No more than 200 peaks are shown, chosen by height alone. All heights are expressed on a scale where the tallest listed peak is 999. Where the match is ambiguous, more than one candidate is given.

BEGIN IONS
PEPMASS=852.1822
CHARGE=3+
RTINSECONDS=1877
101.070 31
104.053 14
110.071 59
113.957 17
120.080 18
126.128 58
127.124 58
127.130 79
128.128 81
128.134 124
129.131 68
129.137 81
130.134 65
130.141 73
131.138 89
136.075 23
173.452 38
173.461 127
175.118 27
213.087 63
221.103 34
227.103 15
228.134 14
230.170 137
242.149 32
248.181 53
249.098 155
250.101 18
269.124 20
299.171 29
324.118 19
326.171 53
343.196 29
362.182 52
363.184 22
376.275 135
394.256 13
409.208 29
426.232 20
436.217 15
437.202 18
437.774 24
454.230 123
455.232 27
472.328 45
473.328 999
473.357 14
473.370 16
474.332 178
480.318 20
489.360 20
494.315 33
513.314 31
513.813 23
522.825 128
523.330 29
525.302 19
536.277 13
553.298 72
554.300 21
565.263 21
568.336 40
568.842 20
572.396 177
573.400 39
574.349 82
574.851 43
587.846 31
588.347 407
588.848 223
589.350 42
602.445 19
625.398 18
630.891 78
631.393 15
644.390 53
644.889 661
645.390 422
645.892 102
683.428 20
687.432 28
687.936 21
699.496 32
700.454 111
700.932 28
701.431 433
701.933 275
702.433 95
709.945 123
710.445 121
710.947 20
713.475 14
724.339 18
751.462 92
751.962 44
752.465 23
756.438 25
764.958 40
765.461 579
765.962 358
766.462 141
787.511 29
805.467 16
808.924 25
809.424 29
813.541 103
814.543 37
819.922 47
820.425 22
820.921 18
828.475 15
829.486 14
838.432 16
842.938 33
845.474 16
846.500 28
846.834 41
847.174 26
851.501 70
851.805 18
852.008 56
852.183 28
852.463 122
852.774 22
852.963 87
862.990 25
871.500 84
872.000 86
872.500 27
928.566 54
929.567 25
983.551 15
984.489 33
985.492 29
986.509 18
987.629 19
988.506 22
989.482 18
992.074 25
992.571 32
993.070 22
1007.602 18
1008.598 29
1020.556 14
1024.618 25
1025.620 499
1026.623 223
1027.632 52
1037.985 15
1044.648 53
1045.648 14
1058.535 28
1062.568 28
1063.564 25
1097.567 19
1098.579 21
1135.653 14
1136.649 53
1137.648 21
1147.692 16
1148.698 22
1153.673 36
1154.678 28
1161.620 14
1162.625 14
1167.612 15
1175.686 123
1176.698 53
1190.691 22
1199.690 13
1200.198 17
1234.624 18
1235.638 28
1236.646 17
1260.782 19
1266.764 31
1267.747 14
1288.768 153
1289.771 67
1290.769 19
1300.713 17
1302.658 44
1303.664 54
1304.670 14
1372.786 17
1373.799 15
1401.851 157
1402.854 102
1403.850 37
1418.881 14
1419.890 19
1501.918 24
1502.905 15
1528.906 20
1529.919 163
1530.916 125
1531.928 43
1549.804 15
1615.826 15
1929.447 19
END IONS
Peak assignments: 376.275 -> y1+; 473.328 -> y2+; 572.396 -> y3+; 700.454 -> y4+; 813.541 -> y5+; 928.566 -> y6+; 1025.620 -> y7+; 513.314 -> y7++; 1153.673 -> y8+; 1266.764 -> y9+; 787.511 -> b3+; 394.256 -> b3++; 437.774 -> b4++; 987.629 -> b5+; 494.315 -> b5++; 1044.648 -> b6+; 522.825 -> b6++; 1175.686 -> b7+; 588.347 -> b7++; 1288.768 -> b8+; 644.889 -> b8++; 1401.851 -> b9+; 701.431 -> b9++; 1529.919 -> b10+; 765.461 -> b10++; 871.500 -> b12++; 992.074 -> b14++; 683.428 -> y4-NH3+; 1007.602 -> y7-H2O+; 1008.598 -> y7-NH3+; 1136.649 -> y8-NH3+; 568.336 -> y8-H2O++; 805.467 -> b11-NH3++; 862.990 -> b12-NH3++; 983.551 -> b14-NH3++; 1147.692 -> a7+; 1260.782 -> a8+; 1501.918 -> a10+; 846.500 -> prec-NH3+++; 852.183 -> prec+++; 213.087 -> internal PD; 228.134 -> internal QV; 242.149 -> internal LQ; 326.171 -> internal PDL; 454.230 -> internal LQPD; 553.298 -> internal PDLQV; 101.070 -> imm. Q; 104.053 -> imm. M; 230.170 -> whole tag; 126.128 -> reporter ion; 127.124 -> reporter ion; 127.130 -> reporter ion; 128.128 -> reporter ion; 128.134 -> reporter ion; 129.131 -> reporter ion; 129.137 -> reporter ion; 130.134 -> reporter ion; 130.141 -> reporter ion; 131.138 -> reporter ion; 455.232 -> internal LQPD isotope; 474.332 -> y2+ isotope; 513.813 -> y7++ isotope; 523.330 -> b6++ isotope; 554.300 -> internal PDLQV isotope; 568.842 -> y8-H2O++ isotope; 573.400 -> y3+ isotope; 588.848 -> b7++ isotope; 589.350 -> b7++ 2nd isotope; 645.390 -> b8++ isotope; 645.892 -> b8++ 2nd isotope; 701.933 -> b9++ isotope; 702.433 -> b9++ 2nd isotope; 765.962 -> b10++ isotope; 766.462 -> b10++ 2nd isotope; 814.543 -> y5+ isotope; 846.834 -> prec-NH3+++ isotope; 847.174 -> prec-NH3+++ 2nd isotope; 872.000 -> b12++ isotope; 872.500 -> b12++ 2nd isotope; 929.567 -> y6+ isotope; 992.571 -> b14++ isotope; 993.070 -> b14++ 2nd isotope; 1026.623 -> y7+ isotope; 1027.632 -> y7+ 2nd isotope; 1045.648 -> b6+ isotope; 1137.648 -> y8-NH3+ isotope; 1148.698 -> a7+ isotope; 1154.678 -> y8+ isotope; 1176.698 -> b7+ isotope; 1289.771 -> b8+ isotope; 1290.769 -> b8+ 2nd isotope; 1402.854 -> b9+ isotope; 1403.850 -> b9+ 2nd isotope; 1530.916 -> b10+ isotope; 1531.928 -> b10+ 2nd isotope
Shortlist: {"[TMT6plex]-AK[TMT6plex]ESLGMLLQPDLQVPK[TMT6plex]": 0.99}
Elemental formula: C107[13C]12H203N24[15N]3O31S
Matched intensity: 75%
Bond coverage: 14 of 16
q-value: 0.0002
Source protein: Spermatogenesis-associated protein 31H1 (SPATA31H1, Q68DN1)
Location: 189-205
Neutral mass: 2553.525 Da

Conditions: The sample comes from Homo sapiens. Sample conditions: material: sperm from semen; clinical group: normal. Proteins were digested with trypsin. How were the spectra acquired? On Orbitrap Fusion, using HCD.